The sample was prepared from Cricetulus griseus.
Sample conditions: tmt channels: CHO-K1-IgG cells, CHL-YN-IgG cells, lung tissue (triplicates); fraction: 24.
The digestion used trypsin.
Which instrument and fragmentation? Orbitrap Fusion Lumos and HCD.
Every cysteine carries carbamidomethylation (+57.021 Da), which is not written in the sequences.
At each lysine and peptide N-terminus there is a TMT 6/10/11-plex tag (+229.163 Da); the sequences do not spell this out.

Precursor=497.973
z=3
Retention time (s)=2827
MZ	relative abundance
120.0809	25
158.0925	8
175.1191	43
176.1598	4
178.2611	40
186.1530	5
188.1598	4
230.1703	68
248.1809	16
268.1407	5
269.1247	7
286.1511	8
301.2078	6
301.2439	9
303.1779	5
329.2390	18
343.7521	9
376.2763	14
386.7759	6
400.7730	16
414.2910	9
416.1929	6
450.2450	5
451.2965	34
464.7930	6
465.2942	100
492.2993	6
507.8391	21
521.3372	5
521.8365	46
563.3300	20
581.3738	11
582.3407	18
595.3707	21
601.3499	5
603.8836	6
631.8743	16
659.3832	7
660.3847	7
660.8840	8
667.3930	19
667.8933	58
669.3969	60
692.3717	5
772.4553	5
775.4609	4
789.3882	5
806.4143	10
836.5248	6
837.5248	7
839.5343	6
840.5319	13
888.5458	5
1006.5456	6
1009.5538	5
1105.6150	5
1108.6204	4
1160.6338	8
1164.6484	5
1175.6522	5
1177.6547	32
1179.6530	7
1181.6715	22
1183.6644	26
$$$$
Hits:
#1 VKNELFQR (confident, 99%)
Modifications: only the fixed ones | Elemental formula: C62[13C]8H116N16[15N]2O17 | Theoretical neutral mass: 1490.8975 Da | Explained intensity: 45% | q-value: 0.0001 | Stretches of unproven order: none
Annotated peaks: 175.12 (y1) | 303.18 (y2) | 450.25 (y3) | 563.33 (y4) | 692.37 (y5) | 806.41 (y6) | 582.34 (y7^2) | 329.24 (b1) | 343.75 (b2^2) | 400.77 (b3^2) | 465.29 (b4^2) | 521.84 (b5^2) | 595.37 (b6^2) | 158.09 (y1-NH3) | 286.15 (y2-NH3) | 789.39 (y6-NH3) | 301.24 (a1) | 492.30 (precursor-NH3^3) | 601.35 (KNE internal) | 120.08 (imm. F) | 230.17 (cleaved tag)